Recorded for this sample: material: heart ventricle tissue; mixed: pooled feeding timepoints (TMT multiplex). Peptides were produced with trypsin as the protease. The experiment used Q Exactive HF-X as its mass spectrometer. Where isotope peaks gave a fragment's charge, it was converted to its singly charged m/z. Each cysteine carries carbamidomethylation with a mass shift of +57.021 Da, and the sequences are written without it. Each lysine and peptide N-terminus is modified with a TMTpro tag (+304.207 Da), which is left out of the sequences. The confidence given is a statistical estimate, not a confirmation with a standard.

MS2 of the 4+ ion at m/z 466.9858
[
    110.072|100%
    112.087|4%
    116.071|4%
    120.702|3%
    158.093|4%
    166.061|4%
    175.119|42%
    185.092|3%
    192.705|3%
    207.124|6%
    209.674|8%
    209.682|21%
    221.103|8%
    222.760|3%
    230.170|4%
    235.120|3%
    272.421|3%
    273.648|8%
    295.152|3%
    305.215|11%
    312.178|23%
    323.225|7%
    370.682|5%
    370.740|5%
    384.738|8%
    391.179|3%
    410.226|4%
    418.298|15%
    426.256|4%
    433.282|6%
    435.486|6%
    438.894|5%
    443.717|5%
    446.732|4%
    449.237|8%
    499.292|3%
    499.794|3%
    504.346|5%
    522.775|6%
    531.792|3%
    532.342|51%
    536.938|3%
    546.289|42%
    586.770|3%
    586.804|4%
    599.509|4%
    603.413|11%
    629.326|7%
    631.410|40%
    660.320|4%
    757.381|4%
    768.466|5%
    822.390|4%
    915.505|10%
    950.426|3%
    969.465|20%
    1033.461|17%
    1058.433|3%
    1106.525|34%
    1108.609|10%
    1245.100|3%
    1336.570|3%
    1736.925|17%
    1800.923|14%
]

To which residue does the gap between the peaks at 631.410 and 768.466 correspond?
The gap equals 137.056 and corresponds to histidine (H), which has a residue mass of 137.059.

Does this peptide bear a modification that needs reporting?
Yes, this peptide has oxidation on M5 and oxidation on M8.

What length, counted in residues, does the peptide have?
The peptide is 12 residues long.

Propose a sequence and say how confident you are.
LNVHM(+15.99)EQM(+15.99)PHHR, probability 99%

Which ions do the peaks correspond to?
mz,ion
175.119,y1 +R
312.178,y2 +H
449.237,y3 +H
546.289,y4 +P
273.648,y4++
950.426,y7 +EQM(+15.99)
418.298,b1 +L
532.342,b2 +N
631.410,b3 +V
768.466,b4 +H
384.738,b4++
915.505,b5 +M(+15.99)
522.775,b6++ +E
586.804,b7++ +Q
660.320,b8++ +M(+15.99)
158.093,y1-NH3
295.152,y2-NH3
629.326,y5-CH4SO
757.381,y6-CH4SO
1033.461,y8-CH4SO
1108.609,b7-CH4SO
504.346,a2
603.413,a3
207.124,internal PH-CO
235.120,internal PH
110.072,Imm-H
112.087,Imm-R-NH3
305.215,cleaved tag

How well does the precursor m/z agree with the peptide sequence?
Theoretical m/z = 466.9862, thus error = -0.9 ppm.

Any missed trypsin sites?
None were missed.

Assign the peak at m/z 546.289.
The m/z 546.289 peak is y4, meaning the last 4 residues (PHHR), charge 1+.

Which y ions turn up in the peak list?
y1, y2, y3, y4 and y7.